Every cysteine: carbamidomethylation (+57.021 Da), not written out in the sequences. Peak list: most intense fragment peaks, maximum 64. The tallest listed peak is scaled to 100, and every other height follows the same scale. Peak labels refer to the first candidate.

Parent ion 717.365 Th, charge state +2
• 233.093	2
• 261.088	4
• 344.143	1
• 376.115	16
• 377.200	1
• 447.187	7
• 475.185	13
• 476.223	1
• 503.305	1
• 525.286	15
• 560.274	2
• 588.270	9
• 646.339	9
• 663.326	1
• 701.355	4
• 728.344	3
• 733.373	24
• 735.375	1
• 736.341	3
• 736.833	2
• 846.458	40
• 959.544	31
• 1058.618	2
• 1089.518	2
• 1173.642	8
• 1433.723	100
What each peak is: 1433.723: parent, 846.458: y8, 959.544: y9, 733.373: y7, 376.115: b3, 475.185: b4, 588.270: b5, 646.339: y6, 1173.642: y11, 701.355: b6, 261.088: b2, 233.093: a2, 560.274: a5, 1058.618: y10, 344.143: int(EDV), 377.200: y3
Plausible peptides:
* MEDVIISPTATEK (0.99)
PTMs: none | Calculated mass: 1432.7119 Da | Matched intensity: 88% | Bond coverage: 7 of 12 | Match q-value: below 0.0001 | Taxon: Cuniculiplasma divulgatum | Residues the ladder does not order: M1-E2, P8-A10, T11-K13

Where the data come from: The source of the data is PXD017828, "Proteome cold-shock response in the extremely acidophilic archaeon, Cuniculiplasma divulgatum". Sample organism: Cuniculiplasma divulgatum. Proteins were digested with trypsin.